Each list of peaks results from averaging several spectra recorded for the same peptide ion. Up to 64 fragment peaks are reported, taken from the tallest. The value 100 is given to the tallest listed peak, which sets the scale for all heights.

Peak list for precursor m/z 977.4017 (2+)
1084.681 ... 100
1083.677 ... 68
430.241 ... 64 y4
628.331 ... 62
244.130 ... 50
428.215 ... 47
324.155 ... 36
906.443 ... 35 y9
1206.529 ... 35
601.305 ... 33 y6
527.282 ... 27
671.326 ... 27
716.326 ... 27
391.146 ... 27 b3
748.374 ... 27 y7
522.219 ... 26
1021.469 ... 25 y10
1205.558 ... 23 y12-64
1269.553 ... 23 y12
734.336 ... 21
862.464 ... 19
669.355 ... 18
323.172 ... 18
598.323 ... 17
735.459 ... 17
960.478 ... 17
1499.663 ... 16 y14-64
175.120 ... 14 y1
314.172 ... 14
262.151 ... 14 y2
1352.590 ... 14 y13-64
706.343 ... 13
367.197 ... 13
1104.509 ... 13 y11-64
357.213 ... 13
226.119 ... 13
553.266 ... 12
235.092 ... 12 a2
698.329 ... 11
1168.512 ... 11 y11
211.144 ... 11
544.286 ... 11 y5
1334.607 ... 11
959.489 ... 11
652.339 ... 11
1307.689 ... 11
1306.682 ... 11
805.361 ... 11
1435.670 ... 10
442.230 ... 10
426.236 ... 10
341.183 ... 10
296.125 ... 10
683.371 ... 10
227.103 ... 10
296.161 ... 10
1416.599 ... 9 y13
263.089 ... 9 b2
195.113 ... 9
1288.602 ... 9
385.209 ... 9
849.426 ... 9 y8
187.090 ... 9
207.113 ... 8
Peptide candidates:
- MMQFM[+15.9949]TM[+15.9949]DGTFGNPASR, very high, 99%
Formula: C80H124N22O27S4; Calculated monoisotopic mass: 1952.7889 Da; Explained intensity: 30%; Organism: Escherichia coli; Order taken from the database: P14-A15

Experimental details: The sample was obtained from Escherichia coli. Fragmentation = HCD.